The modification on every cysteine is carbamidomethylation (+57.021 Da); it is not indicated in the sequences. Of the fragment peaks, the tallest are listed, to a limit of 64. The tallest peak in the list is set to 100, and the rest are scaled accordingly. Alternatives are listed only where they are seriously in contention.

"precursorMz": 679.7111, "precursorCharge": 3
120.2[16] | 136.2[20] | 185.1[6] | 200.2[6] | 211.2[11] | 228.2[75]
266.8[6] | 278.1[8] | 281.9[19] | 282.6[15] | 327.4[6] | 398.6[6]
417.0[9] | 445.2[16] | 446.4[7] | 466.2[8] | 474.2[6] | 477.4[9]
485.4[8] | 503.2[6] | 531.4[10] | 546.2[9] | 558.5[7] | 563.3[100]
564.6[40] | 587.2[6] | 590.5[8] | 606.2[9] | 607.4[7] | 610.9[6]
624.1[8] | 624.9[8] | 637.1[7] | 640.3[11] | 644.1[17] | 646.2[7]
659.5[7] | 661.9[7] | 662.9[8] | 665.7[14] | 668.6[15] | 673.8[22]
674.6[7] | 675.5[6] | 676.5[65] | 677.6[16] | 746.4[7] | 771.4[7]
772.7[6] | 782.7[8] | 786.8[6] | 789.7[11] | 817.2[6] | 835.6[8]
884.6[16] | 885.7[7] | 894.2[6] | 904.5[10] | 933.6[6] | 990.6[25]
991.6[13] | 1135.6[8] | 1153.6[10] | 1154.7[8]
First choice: LNVPSIFIYGGSILPGSFR (99%)
Chemical formula: C97H149N23O25
Calculated mass: 2036.1095 Da
Precursor error: +1.0 ppm
Intensity explained: 53%
Bond coverage: 9 of 18
Protein: Dihydroxy-acid dehydratase (ilvD, A0A1P8QVI2)
Residues: 143-161
Species: Methylorubrum extorquens
Observed mass: 2036.111 Da
Fragment annotation: 563.3 (y(5)), 228.2 (b(2)), 676.5 (y(6)), 990.6 (y(10)), 673.8 (p-18^3+), 136.2 (Imm-Y), 884.6 (b(8)), 120.2 (Imm-F), 677.6 (y(6) isotope), 991.6 (y(10) isotope), 211.2 (b(2)-17), 789.7 (y(7)), 1153.6 (y(11)), 1154.7 (y(11) isotope), 624.9 (b(12)^2+ or y(12)-18^2+), 466.2 (y(4)), 885.7 (b(8) isotope), 659.5 (y(6)-17), 200.2 (a(2)), 327.4 (b(3)), 933.6 (y(9))

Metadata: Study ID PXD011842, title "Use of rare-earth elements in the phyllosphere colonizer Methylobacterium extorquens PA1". Biological source: Methylorubrum extorquens PA1. Proteolytic enzyme: trypsin. MS2 spectra: HCD, acquired on Orbitrap Fusion. Fragment masses are of low resolution, good to about 0.5 m/z.